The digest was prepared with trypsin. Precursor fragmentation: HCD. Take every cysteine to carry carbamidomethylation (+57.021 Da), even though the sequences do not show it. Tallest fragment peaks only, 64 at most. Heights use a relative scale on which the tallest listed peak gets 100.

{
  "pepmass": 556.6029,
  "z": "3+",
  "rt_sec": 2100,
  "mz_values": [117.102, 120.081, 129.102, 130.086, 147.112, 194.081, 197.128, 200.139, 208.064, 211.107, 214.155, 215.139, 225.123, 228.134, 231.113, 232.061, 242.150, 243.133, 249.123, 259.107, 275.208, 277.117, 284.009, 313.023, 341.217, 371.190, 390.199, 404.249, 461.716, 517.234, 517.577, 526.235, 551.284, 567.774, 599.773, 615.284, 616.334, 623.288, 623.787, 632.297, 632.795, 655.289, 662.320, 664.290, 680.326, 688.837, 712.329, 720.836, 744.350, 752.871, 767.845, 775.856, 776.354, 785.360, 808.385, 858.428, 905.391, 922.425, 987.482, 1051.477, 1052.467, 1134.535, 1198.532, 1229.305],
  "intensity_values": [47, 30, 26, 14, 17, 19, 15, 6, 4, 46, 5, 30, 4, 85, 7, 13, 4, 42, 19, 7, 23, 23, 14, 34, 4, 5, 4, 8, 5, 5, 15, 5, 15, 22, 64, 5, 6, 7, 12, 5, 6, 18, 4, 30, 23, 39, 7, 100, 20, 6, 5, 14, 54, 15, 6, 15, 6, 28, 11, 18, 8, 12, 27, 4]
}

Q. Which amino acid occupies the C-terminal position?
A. Residue: lysine (K).

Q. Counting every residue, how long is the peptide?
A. 13 residues in total.

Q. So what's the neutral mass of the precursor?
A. Multiplying (m/z − 1.00728) by 3 gives a neutral mass of 1666.787 Da.

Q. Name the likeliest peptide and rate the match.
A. VQLEFENQEM(ox)EKK
How sure: 99%
Alternatives: none

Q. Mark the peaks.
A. 120.081 -> immonium F, 129.102 -> y1-H2O, 130.086 -> y1-NH3, 147.112 -> y1, 200.139 -> a2, 211.107 -> b2-NH3, 214.155 -> internal QL-CO, 215.139 -> internal LE-CO, 225.123 -> internal LE-H2O, 228.134 -> b2, 242.150 -> internal QL, 243.133 -> internal LE, 249.123 -> internal EF-CO, 259.107 -> internal EF-H2O, 275.208 -> y2, 277.117 -> internal EF, 341.217 -> b3, 371.190 -> internal QLE, 390.199 -> internal LEF, 404.249 -> y3, 461.716 -> y7++, 517.234 -> y8-H2O++, 526.235 -> y8++, 551.284 -> y4, 567.774 -> y9-CH4SO++, 599.773 -> y9++, 632.297 -> y10-CH4SO++, 632.795 -> y10-CH4SO++ isotope, 655.289 -> y10-H2O++, 662.320 -> y5-H2O, 664.290 -> y10++, 680.326 -> y5, 688.837 -> y11-CH4SO++, 712.329 -> y11-NH3++, 720.836 -> y11++, 775.856 -> y12-H2O++, 776.354 -> y12-NH3++, 808.385 -> y6, 858.428 -> y7-CH4SO, 922.425 -> y7, 1051.477 -> y8, 1134.535 -> y9-CH4SO, 1198.532 -> y9

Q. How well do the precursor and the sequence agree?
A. Theoretical m/z = 556.6030, thus error = -0.2 ppm.